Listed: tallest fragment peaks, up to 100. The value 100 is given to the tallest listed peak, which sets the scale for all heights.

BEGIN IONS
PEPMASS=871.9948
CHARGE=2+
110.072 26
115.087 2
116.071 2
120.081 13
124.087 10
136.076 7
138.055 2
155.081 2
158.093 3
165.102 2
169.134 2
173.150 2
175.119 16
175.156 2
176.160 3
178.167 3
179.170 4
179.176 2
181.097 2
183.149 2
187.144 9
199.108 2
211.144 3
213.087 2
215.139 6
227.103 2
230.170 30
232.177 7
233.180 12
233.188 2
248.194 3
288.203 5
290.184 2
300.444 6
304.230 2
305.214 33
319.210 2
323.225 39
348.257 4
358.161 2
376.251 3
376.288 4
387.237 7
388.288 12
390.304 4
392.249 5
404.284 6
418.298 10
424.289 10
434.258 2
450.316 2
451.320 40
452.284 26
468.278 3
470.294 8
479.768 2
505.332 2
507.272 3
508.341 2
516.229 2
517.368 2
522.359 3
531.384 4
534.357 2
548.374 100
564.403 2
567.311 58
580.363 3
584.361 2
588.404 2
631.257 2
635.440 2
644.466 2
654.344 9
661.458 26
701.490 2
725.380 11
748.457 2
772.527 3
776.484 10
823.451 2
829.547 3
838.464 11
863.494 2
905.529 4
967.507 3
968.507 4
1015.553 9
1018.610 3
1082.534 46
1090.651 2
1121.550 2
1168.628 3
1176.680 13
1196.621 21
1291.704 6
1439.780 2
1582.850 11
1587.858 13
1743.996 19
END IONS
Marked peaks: y1 451.320; y2 548.374; y3 661.458; y4 776.484; y5 905.529; y6 1018.610; y8 1176.680; y9 1291.704; b1 452.284; b2 567.311; b3 654.344; b4 725.380; b5 838.464; b6 967.507; b7 1082.534; a1 424.289; int(LP-CO) 183.149; int(LP) 211.144; int(LED) 358.161; F immonium 120.081; cleaved tag 305.214; b6 13C 968.507
Ranking:
#1 [+304.2071]-FDSALEDLPK[+304.2071], 0.99
Molecular formula: C67[13C]14H129N13[15N]4O24
Monoisotopic mass: 1741.9747 Da
Intensity explained: 50%
Cleavages seen: 9 of 9
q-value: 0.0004
Source protein: Isoform 6 of PDZ and LIM domain protein 5 (PDLIM5, Q96HC4-6)
Location: 205-214
Observed mass: 1741.975 Da

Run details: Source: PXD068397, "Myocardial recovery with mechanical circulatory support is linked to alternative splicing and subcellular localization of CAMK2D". The sample was sourced from Homo sapiens. Digestion was done with trypsin. Measurements were performed with Q Exactive HF-X as the instrument. Fragment m/z values are singly charged equivalents where a charge could be assigned, and as recorded otherwise.